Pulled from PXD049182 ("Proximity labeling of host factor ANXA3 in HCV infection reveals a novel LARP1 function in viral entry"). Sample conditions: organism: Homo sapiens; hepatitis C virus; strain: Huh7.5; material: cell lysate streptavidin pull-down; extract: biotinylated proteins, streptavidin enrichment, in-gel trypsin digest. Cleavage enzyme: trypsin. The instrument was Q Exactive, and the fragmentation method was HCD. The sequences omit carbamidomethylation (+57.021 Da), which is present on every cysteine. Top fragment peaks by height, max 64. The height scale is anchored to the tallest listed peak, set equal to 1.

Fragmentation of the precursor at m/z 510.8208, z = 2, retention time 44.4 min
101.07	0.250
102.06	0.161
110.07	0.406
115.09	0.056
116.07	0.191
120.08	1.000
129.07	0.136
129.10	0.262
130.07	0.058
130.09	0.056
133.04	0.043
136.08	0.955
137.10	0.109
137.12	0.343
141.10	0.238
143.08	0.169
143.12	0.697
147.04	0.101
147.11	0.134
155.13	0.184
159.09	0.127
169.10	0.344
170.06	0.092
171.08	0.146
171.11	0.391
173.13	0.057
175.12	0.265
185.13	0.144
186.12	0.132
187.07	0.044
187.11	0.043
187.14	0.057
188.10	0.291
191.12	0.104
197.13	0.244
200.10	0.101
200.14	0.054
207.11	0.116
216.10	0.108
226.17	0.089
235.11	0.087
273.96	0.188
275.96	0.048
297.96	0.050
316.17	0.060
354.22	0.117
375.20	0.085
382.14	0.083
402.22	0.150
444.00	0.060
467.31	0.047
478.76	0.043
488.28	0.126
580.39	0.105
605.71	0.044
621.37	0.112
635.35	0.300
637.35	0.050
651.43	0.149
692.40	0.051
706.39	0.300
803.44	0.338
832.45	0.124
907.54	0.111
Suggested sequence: LGAQALLGAAK[+8.0142] [fairly high]
Share of listed intensity explained: 22%; Backbone bonds with an ion: 8 of 10; Residues the ladder does not order: A3-Q4, G8-A9
Explained peaks:
101.07	0.250 "Q immonium"
102.06	0.161 "?"
110.07	0.406 "?"
115.09	0.056 "?"
116.07	0.191 "?"
120.08	1.000 "?"
129.07	0.136 "?"
129.10	0.262 "?"
130.07	0.058 "?"
130.09	0.056 "?"
133.04	0.043 "?"
136.08	0.955 "?"
137.10	0.109 "?"
137.12	0.343 "y1-H2O"
141.10	0.238 "?"
143.08	0.169 "?"
143.12	0.697 "a2"
147.04	0.101 "?"
147.11	0.134 "?"
155.13	0.184 "y1"
159.09	0.127 "?"
169.10	0.344 "?"
170.06	0.092 "?"
171.08	0.146 "?"
171.11	0.391 "b2"
173.13	0.057 "?"
175.12	0.265 "?"
185.13	0.144 "?"
186.12	0.132 "?"
187.07	0.044 "?"
187.11	0.043 "?"
187.14	0.057 "?"
188.10	0.291 "?"
191.12	0.104 "?"
197.13	0.244 "?"
200.10	0.101 "?"
200.14	0.054 "?"
207.11	0.116 "?"
216.10	0.108 "?"
226.17	0.089 "y2"
235.11	0.087 "?"
273.96	0.188 "?"
275.96	0.048 "?"
297.96	0.050 "?"
316.17	0.060 "?"
354.22	0.117 "y4"
375.20	0.085 "?"
382.14	0.083 "?"
402.22	0.150 "?"
444.00	0.060 "?"
467.31	0.047 "y5"
478.76	0.043 "?"
488.28	0.126 "?"
580.39	0.105 "y6"
605.71	0.044 "?"
621.37	0.112 "?"
635.35	0.300 "?"
637.35	0.050 "?"
651.43	0.149 "y7"
692.40	0.051 "?"
706.39	0.300 "?"
803.44	0.338 "?"
832.45	0.124 "?"
907.54	0.111 "y10"